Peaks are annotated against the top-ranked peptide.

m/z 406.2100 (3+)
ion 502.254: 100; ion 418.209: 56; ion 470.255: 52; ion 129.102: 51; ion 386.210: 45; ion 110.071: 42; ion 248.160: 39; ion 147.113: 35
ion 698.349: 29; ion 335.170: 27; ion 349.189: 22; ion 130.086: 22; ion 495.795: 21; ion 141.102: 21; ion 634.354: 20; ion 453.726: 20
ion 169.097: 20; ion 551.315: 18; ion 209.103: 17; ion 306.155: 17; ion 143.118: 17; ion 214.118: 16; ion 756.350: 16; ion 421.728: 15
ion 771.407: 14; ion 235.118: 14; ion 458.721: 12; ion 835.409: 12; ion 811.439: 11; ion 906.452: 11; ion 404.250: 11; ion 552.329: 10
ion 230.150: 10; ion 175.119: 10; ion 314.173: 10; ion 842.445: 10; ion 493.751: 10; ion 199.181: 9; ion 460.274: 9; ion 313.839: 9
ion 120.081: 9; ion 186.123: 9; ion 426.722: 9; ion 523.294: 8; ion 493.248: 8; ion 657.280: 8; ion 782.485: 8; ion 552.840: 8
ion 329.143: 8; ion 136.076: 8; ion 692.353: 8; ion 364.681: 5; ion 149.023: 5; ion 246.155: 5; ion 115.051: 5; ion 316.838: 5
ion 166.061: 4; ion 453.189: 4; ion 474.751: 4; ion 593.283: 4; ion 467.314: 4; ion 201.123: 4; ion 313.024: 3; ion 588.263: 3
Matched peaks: [(147.113, "y(1)"), (248.160, "y(2)"), (404.250, "y(4)"), (551.315, "y(5)"), (698.349, "y(6)"), (835.409, "y(7)"), (418.209, "y(7)^2+"), (906.452, "y(8)"), (453.726, "y(8)^2+"), (502.254, "y(9)^2+"), (335.170, "y(9)^3+"), (115.051, "b(2)"), (214.118, "b(3)"), (129.102, "y(1)-18"), (130.086, "y(1)-17"), (230.150, "y(2)-18"), (634.354, "y(6)-64"), (386.210, "y(7)-64^2+"), (842.445, "y(8)-64"), (421.728, "y(8)-64^2+"), (470.255, "y(9)-64^2+"), (493.248, "y(9)-18^2+"), (186.123, "a(3)"), (141.102, "internal-PA-28"), (169.097, "internal-PA"), (201.123, "internal-VT"), (209.103, "internal-AH"), (306.155, "internal-PAH"), (453.189, "internal-PAHM[Oxidation]"), (657.280, "internal-PAHM[Oxidation]FG"), (110.071, "H immonium"), (120.081, "F immonium"), (493.751, "y(9)-18^2+ 13C")]
Peptide call: GGVPAHM[Oxidation]FGVTK (99%)
Elemental formula: C54H85N15O15S
Theoretical neutral mass: 1215.6070 Da
Protein match: Protein ecdysoneless homolog (ECD, O95905)
Species: Homo sapiens
Neutral mass: 1215.608 Da

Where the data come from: Origin (species): Homo sapiens. The digesting enzyme was trypsin. Fragmented using HCD.